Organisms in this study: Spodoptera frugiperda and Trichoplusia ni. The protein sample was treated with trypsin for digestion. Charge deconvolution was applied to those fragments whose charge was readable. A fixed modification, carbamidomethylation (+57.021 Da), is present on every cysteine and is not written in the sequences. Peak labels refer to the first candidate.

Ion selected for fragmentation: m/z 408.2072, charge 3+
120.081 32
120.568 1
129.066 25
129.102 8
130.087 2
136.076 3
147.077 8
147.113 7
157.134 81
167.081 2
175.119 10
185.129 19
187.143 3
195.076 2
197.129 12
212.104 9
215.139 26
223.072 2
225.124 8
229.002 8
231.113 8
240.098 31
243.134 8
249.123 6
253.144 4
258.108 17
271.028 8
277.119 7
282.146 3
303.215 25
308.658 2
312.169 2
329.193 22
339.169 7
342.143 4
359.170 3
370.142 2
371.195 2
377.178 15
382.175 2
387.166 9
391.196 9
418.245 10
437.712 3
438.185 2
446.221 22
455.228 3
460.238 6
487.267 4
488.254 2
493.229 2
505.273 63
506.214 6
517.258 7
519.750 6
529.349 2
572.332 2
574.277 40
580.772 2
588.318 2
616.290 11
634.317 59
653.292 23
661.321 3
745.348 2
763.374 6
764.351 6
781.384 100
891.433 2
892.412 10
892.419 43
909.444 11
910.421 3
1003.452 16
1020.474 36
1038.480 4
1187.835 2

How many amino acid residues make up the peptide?
It contains 10 residues.

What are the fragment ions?
147.113 [y1], 303.215 [y2], 418.245 [y3], 505.273 [y4], 253.144 [y4^2], 634.317 [y5], 781.384 [y6], 391.196 [y6^2], 909.444 [y7], 455.228 [y7^2], 1038.480 [y8], 519.750 [y8^2], 185.129 [b2], 129.102 [y1-18], 130.087 [y1-17], 487.267 [y4-18], 308.658 [y5-18^2], 763.374 [y6-18], 764.351 [y6-17], 891.433 [y7-18], 892.419 [y7-17], 446.221 [y7-18^2], 1020.474 [y8-18], 157.134 [a2], 215.139 [int(LE-28)], 225.124 [int(LE-18)], 240.098 [int(EQ-18)], 243.134 [int(LE)], 249.123 [int(FE-28)], 258.108 [int(EQ)], 277.119 [int(FE)], 359.170 [int(SDR)], 371.195 [int(LEQ)], 120.081 [immonium F]

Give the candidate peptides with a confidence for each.
ALEQFESDRK (confidence 0.99)

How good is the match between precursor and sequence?
We calculate m/z 408.2069, so the error is +0.7 ppm.